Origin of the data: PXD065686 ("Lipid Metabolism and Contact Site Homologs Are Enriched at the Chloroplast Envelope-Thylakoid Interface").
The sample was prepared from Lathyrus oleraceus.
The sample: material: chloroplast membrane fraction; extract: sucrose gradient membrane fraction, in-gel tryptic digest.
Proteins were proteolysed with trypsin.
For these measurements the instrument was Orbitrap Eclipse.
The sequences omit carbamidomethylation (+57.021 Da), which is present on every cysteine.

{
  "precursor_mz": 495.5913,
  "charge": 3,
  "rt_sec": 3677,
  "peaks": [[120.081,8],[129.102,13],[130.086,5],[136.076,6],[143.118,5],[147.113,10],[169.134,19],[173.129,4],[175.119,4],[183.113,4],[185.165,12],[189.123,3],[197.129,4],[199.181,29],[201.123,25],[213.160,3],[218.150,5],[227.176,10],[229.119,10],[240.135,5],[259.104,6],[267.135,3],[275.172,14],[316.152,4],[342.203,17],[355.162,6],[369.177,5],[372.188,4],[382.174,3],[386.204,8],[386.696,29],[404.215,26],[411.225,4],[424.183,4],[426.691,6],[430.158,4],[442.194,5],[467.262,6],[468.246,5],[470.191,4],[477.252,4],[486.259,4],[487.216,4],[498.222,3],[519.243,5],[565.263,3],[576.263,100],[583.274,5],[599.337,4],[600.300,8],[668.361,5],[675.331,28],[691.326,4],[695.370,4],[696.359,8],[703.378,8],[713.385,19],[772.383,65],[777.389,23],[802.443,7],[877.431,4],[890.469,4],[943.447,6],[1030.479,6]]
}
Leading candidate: ILDLSGNPVGDEGAK, 0.99
Modified residues: none
Precursor mass error: +0.2 ppm
Bonds covered: 13 of 14
Protein: Protein NLRC3 (KIW84_023345, A0A9D4YDX6)
Residues: 234-248
Protein's organism: Pisum sativum
Neutral mass: 1483.752 Da
Residues whose order the peaks leave open: none
Labelled peaks:
m/z 129.10: y1-18
m/z 130.09: y1-17
m/z 147.11: y1
m/z 169.13: int. PV-28
m/z 197.13: int. PV
m/z 199.18: a2
m/z 201.12: y2-17
m/z 218.15: y2
m/z 227.18: b2
m/z 229.12: int. LD
m/z 259.10: int. SGN
m/z 275.17: y3
m/z 316.15: int. DLS
m/z 342.20: b3
m/z 369.18: int. PVGD
m/z 372.19: int. LSGN
m/z 386.20: y4-18
m/z 386.70: y8^2+
m/z 404.22: y4
m/z 498.22: int. PVGDE
m/z 519.24: y5
m/z 576.26: y6
m/z 599.34: b6
m/z 675.33: y7
m/z 695.37: b7-18
m/z 696.36: b7-17
m/z 713.39: b7
m/z 772.38: y8
m/z 943.45: y10
m/z 1030.48: y11